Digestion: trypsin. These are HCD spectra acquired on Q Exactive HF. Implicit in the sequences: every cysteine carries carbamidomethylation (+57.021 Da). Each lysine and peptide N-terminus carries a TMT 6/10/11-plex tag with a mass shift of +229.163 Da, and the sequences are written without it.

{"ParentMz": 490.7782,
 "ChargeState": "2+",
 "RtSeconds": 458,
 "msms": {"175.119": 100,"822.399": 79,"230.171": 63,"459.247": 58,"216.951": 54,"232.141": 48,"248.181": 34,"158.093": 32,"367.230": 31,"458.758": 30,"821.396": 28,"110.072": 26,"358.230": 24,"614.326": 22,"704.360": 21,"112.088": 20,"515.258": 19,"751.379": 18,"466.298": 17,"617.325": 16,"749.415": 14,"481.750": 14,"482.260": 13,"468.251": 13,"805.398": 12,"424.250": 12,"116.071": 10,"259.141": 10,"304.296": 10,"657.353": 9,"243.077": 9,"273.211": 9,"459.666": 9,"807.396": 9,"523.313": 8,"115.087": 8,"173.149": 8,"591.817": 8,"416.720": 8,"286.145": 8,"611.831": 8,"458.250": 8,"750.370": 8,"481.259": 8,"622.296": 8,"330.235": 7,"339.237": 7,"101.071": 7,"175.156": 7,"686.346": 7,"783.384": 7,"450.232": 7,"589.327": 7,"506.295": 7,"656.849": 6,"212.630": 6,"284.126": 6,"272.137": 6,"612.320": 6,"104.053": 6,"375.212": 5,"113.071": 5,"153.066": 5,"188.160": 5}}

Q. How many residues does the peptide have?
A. It has 7 residues.

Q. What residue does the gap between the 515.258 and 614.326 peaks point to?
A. Here the gap is 99.068, a match for valine (V) with its residue mass of 99.068.

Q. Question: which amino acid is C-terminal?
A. Arginine (R)

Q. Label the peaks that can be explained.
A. 175.119 is y1, 232.141 is y2, 515.258 is y5, 614.326 is y6, 367.230 is b1, 466.298 is b2, 749.415 is b5, 375.212 is b5++, 158.093 is y1-NH3, 339.237 is a1, 482.260 is prec-NH3++, 284.126 is int GPE, 110.072 is imm H, 112.088 is imm R-NH3, 230.171 is whole tag

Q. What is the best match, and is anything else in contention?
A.
* HVGPEGR (0.90)

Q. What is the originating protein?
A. TBC1 domain family member 17 (Tbc1d17, A6JAS9), residues 290 to 296.